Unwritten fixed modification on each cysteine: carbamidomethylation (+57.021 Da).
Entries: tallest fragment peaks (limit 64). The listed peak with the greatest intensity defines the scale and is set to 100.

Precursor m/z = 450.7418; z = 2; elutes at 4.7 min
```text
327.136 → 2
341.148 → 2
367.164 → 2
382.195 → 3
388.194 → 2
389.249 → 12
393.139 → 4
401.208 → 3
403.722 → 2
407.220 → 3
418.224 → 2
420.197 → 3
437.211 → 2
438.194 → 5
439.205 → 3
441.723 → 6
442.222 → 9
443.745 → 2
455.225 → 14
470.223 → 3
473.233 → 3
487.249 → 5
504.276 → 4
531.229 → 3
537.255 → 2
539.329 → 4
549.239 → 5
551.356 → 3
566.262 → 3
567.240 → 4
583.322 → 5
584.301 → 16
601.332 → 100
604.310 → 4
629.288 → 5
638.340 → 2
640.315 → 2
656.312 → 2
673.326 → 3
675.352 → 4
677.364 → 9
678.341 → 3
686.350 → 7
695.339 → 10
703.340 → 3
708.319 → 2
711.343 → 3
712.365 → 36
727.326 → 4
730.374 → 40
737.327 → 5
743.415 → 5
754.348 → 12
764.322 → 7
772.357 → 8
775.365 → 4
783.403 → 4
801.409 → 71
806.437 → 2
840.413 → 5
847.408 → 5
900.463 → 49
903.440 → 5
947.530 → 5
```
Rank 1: VAEPDNKK
Confidence: near certain, 99%
PTMs: none
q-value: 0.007
Taxon: Mus musculus
Neutral mass: 899.469 Da
Identified fragments:
```text
327.136 → 2 ?
341.148 → 2 ?
367.164 → 2 ?
382.195 → 3 ?
388.194 → 2 ?
389.249 → 12 y3
393.139 → 4 ?
401.208 → 3 y7^2+
403.722 → 2 ?
407.220 → 3 ?
418.224 → 2 ?
420.197 → 3 ?
437.211 → 2 ?
438.194 → 5 ?
439.205 → 3 ?
441.723 → 6 ?
442.222 → 9 parent-NH3^2+
443.745 → 2 ?
455.225 → 14 int PDNK
470.223 → 3 ?
473.233 → 3 ?
487.249 → 5 y4-NH3
504.276 → 4 y4
531.229 → 3 ?
537.255 → 2 ?
539.329 → 4 ?
549.239 → 5 ?
551.356 → 3 ?
566.262 → 3 ?
567.240 → 4 ?
583.322 → 5 y5-H2O
584.301 → 16 y5-NH3
601.332 → 100 y5
604.310 → 4 ?
629.288 → 5 ?
638.340 → 2 ?
640.315 → 2 ?
656.312 → 2 ?
673.326 → 3 ?
675.352 → 4 ?
677.364 → 9 ?
678.341 → 3 ?
686.350 → 7 ?
695.339 → 10 ?
703.340 → 3 ?
708.319 → 2 ?
711.343 → 3 ?
712.365 → 36 y6-H2O
727.326 → 4 ?
730.374 → 40 y6
737.327 → 5 ?
743.415 → 5 ?
754.348 → 12 ?
764.322 → 7 ?
772.357 → 8 ?
775.365 → 4 ?
783.403 → 4 y7-H2O
801.409 → 71 y7
806.437 → 2 ?
840.413 → 5 ?
847.408 → 5 ?
900.463 → 49 ?
903.440 → 5 ?
947.530 → 5 ?
```

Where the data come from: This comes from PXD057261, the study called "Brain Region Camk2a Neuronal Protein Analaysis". Origin (species): Mus musculus. Sample details: extract: BONCAT-labelled protein enrichment (DBCO beads). Proteins were cut into peptides with trypsin. Mass spectrometer used: timsTOF Pro.